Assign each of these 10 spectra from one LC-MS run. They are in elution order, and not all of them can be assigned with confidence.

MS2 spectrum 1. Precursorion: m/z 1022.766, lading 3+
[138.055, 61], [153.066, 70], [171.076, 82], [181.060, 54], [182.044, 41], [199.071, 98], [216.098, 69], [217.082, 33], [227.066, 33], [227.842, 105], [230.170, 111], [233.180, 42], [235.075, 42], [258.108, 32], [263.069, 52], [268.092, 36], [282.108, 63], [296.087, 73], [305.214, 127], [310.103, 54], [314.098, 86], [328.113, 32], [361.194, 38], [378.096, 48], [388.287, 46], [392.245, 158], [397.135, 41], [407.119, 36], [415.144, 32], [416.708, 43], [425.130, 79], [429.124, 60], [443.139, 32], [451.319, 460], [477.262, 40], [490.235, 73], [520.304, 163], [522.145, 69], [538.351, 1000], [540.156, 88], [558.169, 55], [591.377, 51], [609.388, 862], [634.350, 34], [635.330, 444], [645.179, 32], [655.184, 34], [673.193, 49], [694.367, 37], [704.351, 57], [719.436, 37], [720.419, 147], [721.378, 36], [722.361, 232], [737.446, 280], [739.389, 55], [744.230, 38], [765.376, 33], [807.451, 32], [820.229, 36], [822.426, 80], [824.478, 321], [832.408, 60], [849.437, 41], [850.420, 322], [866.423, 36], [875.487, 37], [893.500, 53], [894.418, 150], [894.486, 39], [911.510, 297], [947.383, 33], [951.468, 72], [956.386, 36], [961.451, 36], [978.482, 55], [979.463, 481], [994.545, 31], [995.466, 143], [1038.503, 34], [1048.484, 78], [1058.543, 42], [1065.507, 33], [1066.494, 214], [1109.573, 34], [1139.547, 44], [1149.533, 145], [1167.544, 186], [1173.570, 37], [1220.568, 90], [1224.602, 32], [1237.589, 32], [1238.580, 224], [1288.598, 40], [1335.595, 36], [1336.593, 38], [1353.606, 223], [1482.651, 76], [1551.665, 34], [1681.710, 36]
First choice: (tmtpro)-SQN(deam)SQESTADES(ph)EDDM(ox)SSQASK(tmtpro), 0.90
PTMs: a TMTpro tag on the N-terminus, deamidation on N3, phosphorylation on S12, oxidation on M16 and a TMTpro tag on K22 | Chemical formula: C104[13C]14H191N28[15N]4O58PS | Matched intensity: 75% | Species: Homo sapiens | Precursor neutral mass: 3065.276 Da
Identified fragments:
y2: 538.351
y3: 609.388
b6: 979.463
y1: 451.319
b3: 635.330
b5: 850.420
y5: 824.478
y6: 911.510
y4: 737.446
b4: 722.361
b9: 1238.580
b10: 1353.606
b7: 1066.494
b8: 1167.544
b2: 520.304
b1: 392.245
y4-NH3: 720.419
b8-H2O: 1149.533
cleaved tag: 305.214
ES-H2O internal: 199.071
b9-H2O: 1220.568
a5: 822.426
b7-H2O: 1048.484
b11: 1482.651
a6: 951.468
SQ internal: 216.098
b5-H2O: 832.408
b4-H2O: 704.351
y6-H2O: 893.500
DM(ox) internal: 263.069
y3-H2O: 591.377
DDM(ox) internal: 378.096
a8: 1139.547
y7: 1058.543
M(ox)S internal: 235.075
y9: 1288.598
y6-NH3: 894.486
b10-H2O iso1: 1336.593
y4-H2O: 719.436
y8: 1173.570
a4: 694.367
b10-H2O: 1335.595
b6-H2O: 961.451
b12-H3PO4: 1551.665
a7: 1038.503
y8-CH4SO: 1109.573
ES internal: 217.082
y9-CH4SO: 1224.602
y5-NH3: 807.451
QE internal: 258.108
y7-CH4SO: 994.545

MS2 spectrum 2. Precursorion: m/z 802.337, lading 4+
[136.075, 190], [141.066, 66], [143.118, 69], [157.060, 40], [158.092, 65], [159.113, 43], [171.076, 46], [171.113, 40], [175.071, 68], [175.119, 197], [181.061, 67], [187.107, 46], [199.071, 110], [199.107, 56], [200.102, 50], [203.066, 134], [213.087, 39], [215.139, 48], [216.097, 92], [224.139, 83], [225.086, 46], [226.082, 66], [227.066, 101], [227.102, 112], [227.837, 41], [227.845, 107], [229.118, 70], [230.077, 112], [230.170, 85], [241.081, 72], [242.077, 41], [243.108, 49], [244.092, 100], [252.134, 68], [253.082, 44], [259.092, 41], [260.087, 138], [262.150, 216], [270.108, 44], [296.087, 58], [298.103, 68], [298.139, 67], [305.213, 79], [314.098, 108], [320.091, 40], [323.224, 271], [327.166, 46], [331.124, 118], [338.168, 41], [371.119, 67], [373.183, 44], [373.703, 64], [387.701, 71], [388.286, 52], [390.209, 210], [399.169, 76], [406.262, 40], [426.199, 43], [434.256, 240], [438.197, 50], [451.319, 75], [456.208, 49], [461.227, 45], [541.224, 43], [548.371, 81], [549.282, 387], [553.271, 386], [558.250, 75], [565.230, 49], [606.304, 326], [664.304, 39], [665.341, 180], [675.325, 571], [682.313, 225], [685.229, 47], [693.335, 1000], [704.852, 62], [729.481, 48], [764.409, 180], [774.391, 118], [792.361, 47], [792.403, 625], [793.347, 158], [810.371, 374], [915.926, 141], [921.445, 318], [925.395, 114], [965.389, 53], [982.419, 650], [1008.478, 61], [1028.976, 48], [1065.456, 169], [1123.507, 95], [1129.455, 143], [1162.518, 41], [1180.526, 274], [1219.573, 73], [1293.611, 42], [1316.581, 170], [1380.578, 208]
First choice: (tmtpro)-EN(deam)GS(ph)VESDGLTNDSSSLM(ox)GDQEYQSR, 0.90
PTMs: a TMTpro tag on the N-terminus, deamidation on N2, phosphorylation on S4 and oxidation on M18 | Chemical formula: C118[13C]7H198N33[15N]2O59PS | Matched intensity: 43% | Species: Homo sapiens | Precursor neutral mass: 3205.319 Da
Identified fragments:
y8: 982.419
b4-H3PO4: 675.325
b2: 549.282
y4: 553.271
y6: 810.371
b3: 606.304
b1: 434.256
y5: 682.313
y2: 262.150
y3: 390.209
y1: 175.119
Imm-Y: 136.075
y9-CH4SO: 1065.456
y6-NH3: 793.347
y9: 1129.455
SDG internal: 260.087
TND internal: 331.124
b5-H3PO4: 774.391
y7: 925.395
cleaved tag: 305.213
y1-NH3: 158.092
y8-NH3: 965.389
y9(2+): 565.230
y6-H2O: 792.361
y3-NH3: 373.183
b9-H3PO4: 1162.518
SDG-H2O internal: 242.077
a1: 406.262
M(ox)GD internal: 320.091
y5-H2O: 664.304

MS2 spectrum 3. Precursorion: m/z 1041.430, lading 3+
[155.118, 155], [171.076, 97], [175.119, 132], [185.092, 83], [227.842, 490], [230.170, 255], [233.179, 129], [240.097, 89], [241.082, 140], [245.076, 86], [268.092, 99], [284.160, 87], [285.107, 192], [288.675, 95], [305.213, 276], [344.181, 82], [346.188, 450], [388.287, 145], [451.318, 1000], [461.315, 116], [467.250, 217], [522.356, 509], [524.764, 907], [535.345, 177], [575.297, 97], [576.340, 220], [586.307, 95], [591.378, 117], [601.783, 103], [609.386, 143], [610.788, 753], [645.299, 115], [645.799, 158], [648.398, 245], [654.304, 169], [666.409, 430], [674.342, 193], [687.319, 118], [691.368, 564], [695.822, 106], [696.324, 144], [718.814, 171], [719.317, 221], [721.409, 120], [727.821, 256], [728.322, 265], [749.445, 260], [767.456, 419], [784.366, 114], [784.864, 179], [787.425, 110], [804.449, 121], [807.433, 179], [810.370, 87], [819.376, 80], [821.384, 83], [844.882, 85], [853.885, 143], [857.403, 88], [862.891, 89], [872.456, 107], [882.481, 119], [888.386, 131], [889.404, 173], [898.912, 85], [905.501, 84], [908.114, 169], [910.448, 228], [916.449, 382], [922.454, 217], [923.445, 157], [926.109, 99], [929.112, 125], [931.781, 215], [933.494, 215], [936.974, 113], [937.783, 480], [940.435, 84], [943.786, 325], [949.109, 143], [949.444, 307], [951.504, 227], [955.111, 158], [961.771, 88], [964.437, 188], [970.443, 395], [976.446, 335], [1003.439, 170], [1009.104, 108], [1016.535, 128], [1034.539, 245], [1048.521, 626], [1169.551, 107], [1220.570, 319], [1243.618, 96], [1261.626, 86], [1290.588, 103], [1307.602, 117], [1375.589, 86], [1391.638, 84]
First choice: (tmtpro)-RDDIEDGDSM(ox)IS(ph)S(ph)ATS(ph)DTGSAK(tmtpro), 0.40; or (tmtpro)-RDDIEDGDSM(ox)IS(ph)SAT(ph)S(ph)DTGSAK(tmtpro), 0.40; or (tmtpro)-RDDIEDGDSM(ox)ISS(ph)AT(ph)S(ph)DTGSAK(tmtpro), 0.10; or (tmtpro)-RDDIEDGDSM(ox)IS(ph)S(ph)AT(ph)SDTGSAK(tmtpro), 0.05
Species: Homo sapiens | Precursor neutral mass: 3121.268 Da
Identified fragments for the leading candidate:
y1: 451.318
b6(2+): 524.764
b8(2+): 610.788
b6: 1048.521
b3: 691.368
y2: 522.356
b3(2+): 346.188
y4: 666.409
y5: 767.456
b8: 1220.570
cleaved tag: 305.213
b10(2+) iso1: 728.322
y5-H2O: 749.445
b10(2+): 727.821
y4-H2O: 648.398
y7-H3PO4: 951.504
b10-H2O(2+) iso1: 719.317
b2: 576.340
b5(2+): 467.250
b5: 933.494
b3-NH3: 674.342
b11(2+) iso1: 784.864
b10-H2O(2+): 718.814
b9(2+): 654.304
b9-H2O(2+) iso1: 645.799
y3: 609.386
b4: 804.449
y6: 882.481
y3-H2O: 591.378
b9: 1307.602
b1: 461.315
b9-H2O(2+): 645.299
b11(2+): 784.366
b4-NH3: 787.425
b8-H2O(2+): 601.783
b2(2+): 288.675
ED internal: 245.076
a5: 905.501

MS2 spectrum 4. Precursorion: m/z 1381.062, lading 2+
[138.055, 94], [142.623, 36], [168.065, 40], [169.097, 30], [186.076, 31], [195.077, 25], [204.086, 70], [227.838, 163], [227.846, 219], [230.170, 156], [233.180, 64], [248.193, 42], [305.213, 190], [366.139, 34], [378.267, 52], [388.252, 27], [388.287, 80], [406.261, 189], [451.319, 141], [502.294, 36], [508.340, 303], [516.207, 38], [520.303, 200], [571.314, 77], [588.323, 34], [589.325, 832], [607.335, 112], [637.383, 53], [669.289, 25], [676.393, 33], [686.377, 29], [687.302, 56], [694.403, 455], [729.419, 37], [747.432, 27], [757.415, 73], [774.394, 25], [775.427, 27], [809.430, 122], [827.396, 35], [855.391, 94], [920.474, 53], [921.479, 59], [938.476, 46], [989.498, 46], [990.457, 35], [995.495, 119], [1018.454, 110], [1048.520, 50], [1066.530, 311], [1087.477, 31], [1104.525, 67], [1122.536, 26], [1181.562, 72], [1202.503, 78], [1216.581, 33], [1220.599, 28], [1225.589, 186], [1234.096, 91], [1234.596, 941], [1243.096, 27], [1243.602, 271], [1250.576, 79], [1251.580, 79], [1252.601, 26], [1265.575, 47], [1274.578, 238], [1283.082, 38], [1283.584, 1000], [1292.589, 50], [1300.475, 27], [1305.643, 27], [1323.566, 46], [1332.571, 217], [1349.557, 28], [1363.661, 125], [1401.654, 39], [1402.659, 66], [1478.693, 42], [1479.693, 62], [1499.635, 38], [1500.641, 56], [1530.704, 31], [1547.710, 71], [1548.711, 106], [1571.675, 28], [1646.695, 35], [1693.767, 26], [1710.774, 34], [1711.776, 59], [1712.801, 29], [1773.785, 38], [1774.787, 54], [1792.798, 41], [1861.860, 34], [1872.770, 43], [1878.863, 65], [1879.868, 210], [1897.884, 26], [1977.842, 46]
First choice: (tmtpro)-TNS(ph)PAYS(ph)DIS(ph)DAGEDGEGK(tmtpro), 0.98
PTMs: a TMTpro tag on the N-terminus, phosphorylation on S3, phosphorylation on S7, phosphorylation on S10 and a TMTpro tag on K19 | Chemical formula: C93[13C]14H170N23[15N]4O51P3 | Matched intensity: 41% | Species: Homo sapiens | Precursor neutral mass: 2760.109 Da
Identified fragments:
b3-H3PO4: 589.325
y4: 694.403
y8: 1066.530
y2: 508.340
b2: 520.303
cleaved tag: 305.213
b1: 406.261
y1: 451.319
y11-H3PO4: 1363.661
y5: 809.430
y7: 995.495
b6: 1018.454
b5: 855.391
y10-H3PO4 iso1: 1251.580
y10-H3PO4: 1250.576
b8-H3PO4: 1202.503
b5-H3PO4: 757.415
y9: 1181.562
y12-H3PO4 iso1: 1479.693
b6-H3PO4 iso1: 921.479
b3: 687.302
y3: 637.383
b6-H3PO4: 920.474
a1: 378.267
y8-H2O: 1048.520
y6: 938.476
y12-H3PO4: 1478.693
b2-H2O: 502.294
a6: 990.457
a5: 827.396
y4-H2O: 676.393
b7-H3PO4: 1087.477
b4-H3PO4: 686.377
b8: 1300.475
b3-H2O: 669.289

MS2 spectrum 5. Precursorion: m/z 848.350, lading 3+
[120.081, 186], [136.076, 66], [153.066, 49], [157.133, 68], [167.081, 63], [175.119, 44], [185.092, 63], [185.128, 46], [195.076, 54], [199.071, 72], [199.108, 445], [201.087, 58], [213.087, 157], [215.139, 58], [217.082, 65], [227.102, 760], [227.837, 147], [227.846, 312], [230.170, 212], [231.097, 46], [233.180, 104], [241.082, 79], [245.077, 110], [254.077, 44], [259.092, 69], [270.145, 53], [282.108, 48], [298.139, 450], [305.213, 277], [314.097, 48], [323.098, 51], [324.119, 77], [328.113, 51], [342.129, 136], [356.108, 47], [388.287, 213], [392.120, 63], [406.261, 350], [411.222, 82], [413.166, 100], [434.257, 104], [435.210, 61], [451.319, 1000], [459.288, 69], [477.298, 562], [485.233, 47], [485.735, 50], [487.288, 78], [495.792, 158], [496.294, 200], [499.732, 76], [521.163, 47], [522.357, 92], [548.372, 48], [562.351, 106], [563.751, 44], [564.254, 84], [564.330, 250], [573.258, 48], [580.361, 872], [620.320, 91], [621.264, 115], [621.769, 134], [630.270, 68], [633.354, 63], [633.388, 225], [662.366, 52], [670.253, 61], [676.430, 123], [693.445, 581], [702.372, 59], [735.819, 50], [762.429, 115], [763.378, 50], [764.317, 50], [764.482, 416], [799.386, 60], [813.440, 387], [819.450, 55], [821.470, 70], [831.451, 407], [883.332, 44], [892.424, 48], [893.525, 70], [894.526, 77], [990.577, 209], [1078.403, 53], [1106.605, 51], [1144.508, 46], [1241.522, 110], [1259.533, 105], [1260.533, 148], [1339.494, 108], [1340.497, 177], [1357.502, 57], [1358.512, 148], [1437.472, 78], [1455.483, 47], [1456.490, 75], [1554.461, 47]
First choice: (tmtpro)-TASS(ph)S(ph)DS(ph)EEDPEALEK(tmtpro), 0.95
PTMs: a TMTpro tag on the N-terminus, phosphorylation on S4, phosphorylation on S5, phosphorylation on S7 and a TMTpro tag on K16 | Chemical formula: C83[13C]14H160N19[15N]4O49P3 | Matched intensity: 42% | Species: Homo sapiens | Precursor neutral mass: 2542.028 Da
Identified fragments:
y1: 451.319
y2: 580.361
y3: 693.445
b2: 477.298
PEA internal: 298.139
y4: 764.482
b1: 406.261
cleaved tag: 305.213
b3: 564.330
y6: 990.577
y6(2+): 495.792
EDP internal: 342.129
y2-H2O: 562.351
DPEA internal: 413.166
PEAL internal: 411.222
EDP-H2O internal: 324.119
y5 iso1: 894.526
b10-H3PO4 iso1: 1456.490
y5: 893.525
b2-H2O: 459.288
b4-H3PO4: 633.354
b10-H3PO4: 1455.483

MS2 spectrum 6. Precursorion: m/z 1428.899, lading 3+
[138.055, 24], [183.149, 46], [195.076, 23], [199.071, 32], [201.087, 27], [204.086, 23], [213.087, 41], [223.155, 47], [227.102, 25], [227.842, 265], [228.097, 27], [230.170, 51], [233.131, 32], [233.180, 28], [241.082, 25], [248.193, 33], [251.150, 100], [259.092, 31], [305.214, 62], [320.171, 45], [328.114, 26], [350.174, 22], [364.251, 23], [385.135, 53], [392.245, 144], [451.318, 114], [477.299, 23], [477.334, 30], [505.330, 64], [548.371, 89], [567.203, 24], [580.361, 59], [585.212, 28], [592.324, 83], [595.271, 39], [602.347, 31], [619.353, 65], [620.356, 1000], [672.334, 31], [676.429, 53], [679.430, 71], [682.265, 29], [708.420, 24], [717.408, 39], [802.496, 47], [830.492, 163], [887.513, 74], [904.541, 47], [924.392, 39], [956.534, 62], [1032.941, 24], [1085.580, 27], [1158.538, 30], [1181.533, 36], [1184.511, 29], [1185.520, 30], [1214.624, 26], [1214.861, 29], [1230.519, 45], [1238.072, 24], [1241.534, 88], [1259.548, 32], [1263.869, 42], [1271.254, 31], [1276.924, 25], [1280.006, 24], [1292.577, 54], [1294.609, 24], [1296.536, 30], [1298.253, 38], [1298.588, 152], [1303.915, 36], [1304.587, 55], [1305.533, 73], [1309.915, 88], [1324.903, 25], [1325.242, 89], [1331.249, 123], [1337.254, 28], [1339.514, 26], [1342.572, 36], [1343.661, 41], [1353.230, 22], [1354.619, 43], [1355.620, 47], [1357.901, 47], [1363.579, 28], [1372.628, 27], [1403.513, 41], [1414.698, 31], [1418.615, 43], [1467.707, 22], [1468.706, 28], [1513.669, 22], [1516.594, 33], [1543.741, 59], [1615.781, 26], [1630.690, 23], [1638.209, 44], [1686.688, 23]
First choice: (tmtpro)-SLDPLGS(ph)EEEAEAS(ph)EDDS(ph)LHLLGGGGRDS(ph)EEEM(ox)LA, 0.90
PTMs: a TMTpro tag on the N-terminus, phosphorylation on S7, phosphorylation on S14, phosphorylation on S18, phosphorylation on S29 and oxidation on M33 | Chemical formula: C156[13C]7H263N41[15N]2O81P4S | Matched intensity: 38% | Species: Homo sapiens | Precursor neutral mass: 4283.675 Da
Identified fragments:
b3: 620.356
b5: 830.492
b1: 392.245
b6: 887.513
y13-H3PO4: 1305.533
b2: 505.330
cleaved tag: 305.214
b7-H3PO4: 956.534
b12-H3PO4: 1543.741
a5: 802.496
y14-H3PO4: 1418.615
y13: 1403.513
b10-H3PO4: 1343.661
b4: 717.408
y14: 1516.594
b11-H3PO4: 1414.698
b3-H2O: 602.347
a2: 477.334
b8-H3PO4: 1085.580
y13-CH4SO: 1339.514
b9-H3PO4: 1214.624
a1: 364.251
y3: 350.174

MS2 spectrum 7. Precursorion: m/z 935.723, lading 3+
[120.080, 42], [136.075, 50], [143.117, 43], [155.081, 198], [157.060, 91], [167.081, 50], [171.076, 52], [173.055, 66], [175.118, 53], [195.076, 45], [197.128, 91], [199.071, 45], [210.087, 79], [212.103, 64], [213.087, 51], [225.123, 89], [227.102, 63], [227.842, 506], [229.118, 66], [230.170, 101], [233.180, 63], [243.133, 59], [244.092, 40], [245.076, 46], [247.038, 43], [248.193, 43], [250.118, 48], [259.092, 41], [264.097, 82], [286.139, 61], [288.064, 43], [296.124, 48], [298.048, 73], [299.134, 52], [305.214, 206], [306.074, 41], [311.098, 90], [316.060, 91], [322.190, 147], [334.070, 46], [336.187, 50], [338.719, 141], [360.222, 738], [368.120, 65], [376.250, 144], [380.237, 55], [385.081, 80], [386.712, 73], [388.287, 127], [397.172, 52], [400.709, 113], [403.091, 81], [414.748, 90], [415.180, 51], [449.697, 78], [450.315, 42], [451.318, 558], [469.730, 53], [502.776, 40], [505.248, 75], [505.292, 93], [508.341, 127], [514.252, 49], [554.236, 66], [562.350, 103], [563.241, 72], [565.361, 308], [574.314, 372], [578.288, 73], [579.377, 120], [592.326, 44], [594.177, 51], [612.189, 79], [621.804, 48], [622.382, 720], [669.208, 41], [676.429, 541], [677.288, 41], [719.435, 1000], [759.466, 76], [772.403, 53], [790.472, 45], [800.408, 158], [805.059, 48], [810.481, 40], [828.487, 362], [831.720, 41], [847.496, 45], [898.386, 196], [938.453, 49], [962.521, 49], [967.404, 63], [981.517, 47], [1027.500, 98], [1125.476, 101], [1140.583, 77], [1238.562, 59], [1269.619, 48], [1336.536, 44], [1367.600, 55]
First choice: (tmtpro)-AES(ph)PES(ph)SAIESTQS(ph)T(ph)PQK(tmtpro), 0.30; or (tmtpro)-AES(ph)PES(ph)SAIEST(ph)QST(ph)PQK(tmtpro), 0.25; or (tmtpro)-AES(ph)PESS(ph)AIESTQS(ph)T(ph)PQK(tmtpro), 0.15; or (tmtpro)-AES(ph)PESS(ph)AIEST(ph)QST(ph)PQK(tmtpro), 0.15
Species: Homo sapiens | Precursor neutral mass: 2804.147 Da
Identified fragments for the leading candidate:
y1: 451.318
y3: 676.429
b3-H3PO4: 574.314
cleaved tag: 305.214
b5: 898.386
b5-H3PO4: 800.408
b1: 376.250
y3(2+): 338.719
y2: 579.377
y2-NH3: 562.350
b8-H3PO4: 1125.476
b2: 505.292
y4-H3PO4: 759.466
y7-H3PO4(2+): 578.288
b6-H3PO4: 967.404
b9-H3PO4: 1238.562
b10-H3PO4: 1367.600
y4-H3PO4(2+): 380.237
y8-H3PO4(2+): 621.804
b9: 1336.536

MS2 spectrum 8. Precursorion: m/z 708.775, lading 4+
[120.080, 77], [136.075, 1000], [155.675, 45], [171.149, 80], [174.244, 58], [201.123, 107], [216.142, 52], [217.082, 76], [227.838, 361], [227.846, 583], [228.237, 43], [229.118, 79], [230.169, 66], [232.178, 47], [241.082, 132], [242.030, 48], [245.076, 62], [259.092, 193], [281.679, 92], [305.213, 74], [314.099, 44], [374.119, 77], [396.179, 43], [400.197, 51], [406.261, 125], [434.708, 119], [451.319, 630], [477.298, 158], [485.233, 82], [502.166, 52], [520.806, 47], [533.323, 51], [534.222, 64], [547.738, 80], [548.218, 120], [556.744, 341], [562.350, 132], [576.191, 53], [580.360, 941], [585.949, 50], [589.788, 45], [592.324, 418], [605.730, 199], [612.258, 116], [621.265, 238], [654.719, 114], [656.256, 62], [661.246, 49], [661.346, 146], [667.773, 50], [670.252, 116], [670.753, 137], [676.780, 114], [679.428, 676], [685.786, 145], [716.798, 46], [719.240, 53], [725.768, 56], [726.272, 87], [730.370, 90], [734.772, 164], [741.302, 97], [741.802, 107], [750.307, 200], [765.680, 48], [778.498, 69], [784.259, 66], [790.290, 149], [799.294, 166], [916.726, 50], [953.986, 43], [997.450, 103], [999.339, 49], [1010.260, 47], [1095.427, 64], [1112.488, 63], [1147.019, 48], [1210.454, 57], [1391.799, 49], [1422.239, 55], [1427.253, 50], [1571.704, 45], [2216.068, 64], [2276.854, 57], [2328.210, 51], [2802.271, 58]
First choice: (tmtpro)-TADS(ph)S(ph)S(ph)S(ph)EDEEEYVVEK(tmtpro), 0.45; or (tmtpro)-TADS(ph)S(ph)S(ph)SEDEEEY(ph)VVEK(tmtpro), 0.15; or (tmtpro)-TADS(ph)S(ph)SS(ph)EDEEEY(ph)VVEK(tmtpro), 0.15; or (tmtpro)-TADS(ph)SS(ph)S(ph)EDEEEY(ph)VVEK(tmtpro), 0.10
Species: Homo sapiens | Precursor neutral mass: 2831.071 Da
Identified fragments for the leading candidate:
Imm-Y: 136.075
y2: 580.360
y3: 679.428
y1: 451.319
b3: 592.324
b2: 477.298
b4-H3PO4: 661.346
y2-H2O: 562.350
b1: 406.261
y2-H2O(2+): 281.679
EDE internal: 374.119
cleaved tag: 305.213
y4: 778.498

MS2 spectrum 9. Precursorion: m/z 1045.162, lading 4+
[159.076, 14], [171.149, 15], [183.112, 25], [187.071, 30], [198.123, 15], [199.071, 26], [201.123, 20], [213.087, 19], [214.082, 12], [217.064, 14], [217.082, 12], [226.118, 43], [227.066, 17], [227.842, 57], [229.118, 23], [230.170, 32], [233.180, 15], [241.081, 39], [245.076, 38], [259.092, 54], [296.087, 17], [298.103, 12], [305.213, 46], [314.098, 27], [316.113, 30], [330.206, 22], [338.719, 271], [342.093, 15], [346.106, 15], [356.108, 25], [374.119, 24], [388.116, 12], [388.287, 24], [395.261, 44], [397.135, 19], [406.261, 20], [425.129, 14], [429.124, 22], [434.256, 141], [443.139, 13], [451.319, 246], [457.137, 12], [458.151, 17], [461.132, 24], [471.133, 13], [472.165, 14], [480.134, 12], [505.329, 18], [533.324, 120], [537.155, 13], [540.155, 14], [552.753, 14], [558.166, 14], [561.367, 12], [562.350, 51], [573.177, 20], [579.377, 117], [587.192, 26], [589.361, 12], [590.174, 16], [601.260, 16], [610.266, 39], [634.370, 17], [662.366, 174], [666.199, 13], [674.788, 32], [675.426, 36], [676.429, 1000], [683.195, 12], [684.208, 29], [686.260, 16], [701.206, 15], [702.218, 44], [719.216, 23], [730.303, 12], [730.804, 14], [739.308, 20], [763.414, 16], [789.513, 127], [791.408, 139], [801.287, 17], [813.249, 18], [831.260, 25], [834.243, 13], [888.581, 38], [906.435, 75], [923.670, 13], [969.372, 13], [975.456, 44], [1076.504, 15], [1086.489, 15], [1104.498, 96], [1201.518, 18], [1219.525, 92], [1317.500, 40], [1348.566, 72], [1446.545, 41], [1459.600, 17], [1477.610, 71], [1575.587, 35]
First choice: (tmtpro)-EVEEDS(ph)EDEEM(ox)S(ph)EDEEDDS(ph)SGEEVVIPQK(tmtpro), 0.35; or (tmtpro)-EVEEDS(ph)EDEEM(ox)S(ph)EDEEDDSS(ph)GEEVVIPQK(tmtpro), 0.30; or (tmtpro)-EVEEDS(ph)EDEEM(ox)SEDEEDDS(ph)S(ph)GEEVVIPQK(tmtpro), 0.30
Species: Homo sapiens | Precursor neutral mass: 4176.619 Da
Identified fragments for the leading candidate:
y3: 676.429
y3(2+): 338.719
y1: 451.319
b3: 662.366
b1: 434.256
b4: 791.408
y4: 789.513
b2: 533.324
y2: 579.377
b7-H3PO4: 1104.498
b8-H3PO4: 1219.525
b5: 906.435
b9-H3PO4: 1348.566
b10-H3PO4: 1477.610
EE internal: 259.092
y2-NH3: 562.350
cleaved tag: 305.213
y4(2+): 395.261
b6-H3PO4: 975.456
PQ internal: 226.118
b9: 1446.545
b8: 1317.500
EE-H2O internal: 241.081
ED internal: 245.076
y5: 888.581
b10: 1575.587
GE internal: 187.071
GEE internal: 316.113
EED-H2O internal: 356.108
EED internal: 374.119
VE internal: 229.118
y3-NH3(2+): 330.206
VE-CO internal: 201.123
a1: 406.261
a2: 505.329
a3: 634.370
ED-H2O internal: 227.066
a4: 763.414
PQ-CO internal: 198.123
GE-CO internal: 159.076
y2-H2O: 561.367
GEE-H2O internal: 298.103
ED-CO internal: 217.082

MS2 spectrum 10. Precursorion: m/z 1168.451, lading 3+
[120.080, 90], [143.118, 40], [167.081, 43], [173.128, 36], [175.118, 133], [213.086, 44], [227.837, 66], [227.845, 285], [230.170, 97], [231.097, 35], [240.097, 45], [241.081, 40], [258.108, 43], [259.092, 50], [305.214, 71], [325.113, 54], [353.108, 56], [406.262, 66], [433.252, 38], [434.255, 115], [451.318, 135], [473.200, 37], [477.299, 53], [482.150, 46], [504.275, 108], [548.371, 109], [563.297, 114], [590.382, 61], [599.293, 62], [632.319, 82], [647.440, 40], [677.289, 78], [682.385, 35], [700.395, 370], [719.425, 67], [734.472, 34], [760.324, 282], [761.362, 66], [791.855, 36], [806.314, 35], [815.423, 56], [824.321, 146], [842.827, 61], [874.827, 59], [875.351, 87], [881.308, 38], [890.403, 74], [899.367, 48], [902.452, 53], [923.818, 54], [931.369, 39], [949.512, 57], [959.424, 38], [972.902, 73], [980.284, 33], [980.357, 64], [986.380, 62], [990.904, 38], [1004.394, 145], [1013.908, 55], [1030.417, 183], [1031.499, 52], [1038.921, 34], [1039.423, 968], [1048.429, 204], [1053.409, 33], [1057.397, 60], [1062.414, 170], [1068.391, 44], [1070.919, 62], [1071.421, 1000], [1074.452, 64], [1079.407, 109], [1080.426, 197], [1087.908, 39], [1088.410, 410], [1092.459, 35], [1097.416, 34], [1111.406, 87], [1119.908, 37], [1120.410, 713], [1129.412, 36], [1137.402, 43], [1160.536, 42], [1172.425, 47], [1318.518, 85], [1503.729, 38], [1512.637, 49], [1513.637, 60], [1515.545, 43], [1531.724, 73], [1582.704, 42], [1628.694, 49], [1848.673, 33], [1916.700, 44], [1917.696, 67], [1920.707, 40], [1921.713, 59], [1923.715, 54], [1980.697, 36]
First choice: (tmtpro)-TALETES(ph)QDS(ph)AEPS(ph)GS(ph)EEESDPVSLER, 0.75; or (tmtpro)-TALET(ph)ESQDS(ph)AEPS(ph)GS(ph)EEESDPVSLER, 0.05
Precursor neutral mass: 3502.331 Da
Identified fragments for the leading candidate:
y6: 700.395
y1: 175.118
y4: 504.275
cleaved tag: 305.214
b4: 719.425
b1: 406.262
y17-H2O(2+): 980.357
b3: 590.382
b6: 949.512
y7: 815.423
y8: 902.452
b2: 477.299
y9: 1031.499
b12-H3PO4: 1628.694
y10: 1160.536
y6-H2O: 682.385

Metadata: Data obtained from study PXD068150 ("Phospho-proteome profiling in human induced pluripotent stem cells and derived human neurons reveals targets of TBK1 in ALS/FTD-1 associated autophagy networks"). Species of origin: Homo sapiens. Experimental condition: method: TMTpro 18-plex, Orbitrap HCD MS2. Digestion protease: trypsin. Peptides were fragmented with HCD.